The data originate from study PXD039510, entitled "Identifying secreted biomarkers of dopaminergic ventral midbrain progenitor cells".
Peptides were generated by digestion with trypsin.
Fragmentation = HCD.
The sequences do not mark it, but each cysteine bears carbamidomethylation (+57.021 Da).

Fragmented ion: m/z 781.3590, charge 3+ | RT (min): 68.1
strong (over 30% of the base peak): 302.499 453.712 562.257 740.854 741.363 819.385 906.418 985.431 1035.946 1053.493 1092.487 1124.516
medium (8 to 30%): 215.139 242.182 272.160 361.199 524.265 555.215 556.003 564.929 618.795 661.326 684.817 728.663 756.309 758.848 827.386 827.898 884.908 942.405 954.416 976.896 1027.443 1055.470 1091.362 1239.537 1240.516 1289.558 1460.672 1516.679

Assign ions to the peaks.
| m/z | ion |
|---|---|
| 361.20 | y2 +WR |
| 524.27 | y3 +Y |
| 661.33 | y4 +H |
| 819.39 | y6 +GT |
| 906.42 | y7 +S |
| 453.71 | y7++ |
| 1053.49 | y8 +F |
| 1124.52 | y9 +A |
| 1516.68 | y13 |
| 758.85 | y13++ |
| 827.39 | y14++ +H |
| 985.43 | y17++ +SDN |
| 1035.95 | y18++ +T |
| 1092.49 | y19++ +L |
| 728.66 | y19+++ |
| 272.16 | b3 +SAL |
| 954.42 | b10 |
| 1055.47 | b11 +T |
| 1289.56 | b13 +YA |
| 976.90 | y17-NH3++ |
| 1027.44 | y18-NH3++ |
| 215.14 | internal LT |

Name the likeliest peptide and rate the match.
1) SALTSDNHGATYAFSGTHYWR (almost certain, 99%)